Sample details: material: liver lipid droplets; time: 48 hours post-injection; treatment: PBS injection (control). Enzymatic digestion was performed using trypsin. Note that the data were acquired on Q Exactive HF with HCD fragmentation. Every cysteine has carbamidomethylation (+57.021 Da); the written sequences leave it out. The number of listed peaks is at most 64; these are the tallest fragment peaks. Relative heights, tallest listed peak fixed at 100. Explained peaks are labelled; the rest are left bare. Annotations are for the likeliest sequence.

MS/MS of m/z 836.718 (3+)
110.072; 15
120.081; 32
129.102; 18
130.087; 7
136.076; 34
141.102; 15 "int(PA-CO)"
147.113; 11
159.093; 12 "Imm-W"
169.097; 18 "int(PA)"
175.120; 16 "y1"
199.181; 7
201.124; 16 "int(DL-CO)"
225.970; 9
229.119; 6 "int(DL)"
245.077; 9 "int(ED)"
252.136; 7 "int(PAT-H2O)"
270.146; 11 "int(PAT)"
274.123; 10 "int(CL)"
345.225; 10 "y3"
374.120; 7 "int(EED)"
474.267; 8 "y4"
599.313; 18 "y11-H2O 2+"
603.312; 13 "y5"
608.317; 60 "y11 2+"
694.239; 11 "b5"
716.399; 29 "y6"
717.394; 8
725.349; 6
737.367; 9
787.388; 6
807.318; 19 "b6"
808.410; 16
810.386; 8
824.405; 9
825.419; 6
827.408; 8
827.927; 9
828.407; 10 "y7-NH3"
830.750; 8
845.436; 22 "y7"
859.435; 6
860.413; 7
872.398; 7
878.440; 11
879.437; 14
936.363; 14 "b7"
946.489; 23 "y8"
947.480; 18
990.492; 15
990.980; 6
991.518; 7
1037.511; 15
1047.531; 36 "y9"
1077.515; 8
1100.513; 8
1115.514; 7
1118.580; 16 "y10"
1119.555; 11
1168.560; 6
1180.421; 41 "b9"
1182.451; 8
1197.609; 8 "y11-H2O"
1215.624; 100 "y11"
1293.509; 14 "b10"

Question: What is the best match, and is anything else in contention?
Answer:
- WM[+15.9949]EACLEEDLPATTELEEGLR 0.99

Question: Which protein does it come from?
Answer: Ras GTPase-activating-like protein IQGAP1 (F2P81_013838, A0A6A4SUJ0), residues 697 to 717; it is shared, with other genes numbering 2.

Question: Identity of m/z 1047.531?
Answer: The ion y9 accounts for m/z 1047.531: the last 9 residues (TTELEEGLR), charge 1+.